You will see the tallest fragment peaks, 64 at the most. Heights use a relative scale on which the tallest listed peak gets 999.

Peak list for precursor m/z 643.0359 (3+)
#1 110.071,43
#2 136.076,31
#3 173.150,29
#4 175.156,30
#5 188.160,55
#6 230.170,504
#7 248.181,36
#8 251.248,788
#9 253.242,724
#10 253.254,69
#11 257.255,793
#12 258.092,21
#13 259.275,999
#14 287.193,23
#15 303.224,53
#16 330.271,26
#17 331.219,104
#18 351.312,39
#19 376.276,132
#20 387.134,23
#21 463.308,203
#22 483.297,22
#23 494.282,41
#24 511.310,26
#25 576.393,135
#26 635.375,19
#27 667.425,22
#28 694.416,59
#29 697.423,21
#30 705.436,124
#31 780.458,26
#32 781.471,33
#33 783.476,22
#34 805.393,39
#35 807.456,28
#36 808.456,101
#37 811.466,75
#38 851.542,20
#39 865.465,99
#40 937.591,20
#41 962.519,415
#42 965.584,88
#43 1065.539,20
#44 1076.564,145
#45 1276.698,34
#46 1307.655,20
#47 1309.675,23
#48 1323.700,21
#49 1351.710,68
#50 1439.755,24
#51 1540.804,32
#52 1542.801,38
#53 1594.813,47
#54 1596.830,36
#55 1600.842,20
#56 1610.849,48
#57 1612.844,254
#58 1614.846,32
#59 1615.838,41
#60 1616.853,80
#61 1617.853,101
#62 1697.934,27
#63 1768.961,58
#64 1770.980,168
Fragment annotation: tag ion = 230.170, y6 = 962.519, y2 = 463.308, y7 = 1076.564, y3 = 576.393, y1 = 376.276, y4 = 705.436, b1 = 331.219, y5 = 865.465, b4 = 965.584, b7 = 1351.710, a1 = 303.224, b2 = 494.282, imm. Y = 136.076, int(PC[Carbamidomethyl]E) = 387.134, b4^2+ = 483.297, b3 = 851.542, a4 = 937.591, int(YK[TMT6plex]N) = 635.375
Match: [TMT6plex]-TYK[TMT6plex]NPC[Carbamidomethyl]ELSK[TMT6plex] (0.99)
Chemical formula: C77[13C]12H146N17[15N]3O24S
Calculated mass: 1926.0853 Da
Precursor error: +0.3 ppm
Matched intensity: 30%
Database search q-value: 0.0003
Order taken from the database: none

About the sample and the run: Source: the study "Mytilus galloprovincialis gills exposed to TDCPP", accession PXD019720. The sample originates from Mytilus galloprovincialis. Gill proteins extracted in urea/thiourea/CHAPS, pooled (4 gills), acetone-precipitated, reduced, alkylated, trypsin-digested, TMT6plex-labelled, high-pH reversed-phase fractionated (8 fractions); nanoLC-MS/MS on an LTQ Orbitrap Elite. Sample conditions: run type: fraction series; material: gills; mixed conditions: control, solvent control (acetone) and TDCPP 10 µg/L at 7 and 28 days; extract: high pH reversed-phase peptide fraction; fraction: fraction 6. Cleaved with trypsin. The peptides were measured on LTQ Orbitrap Elite.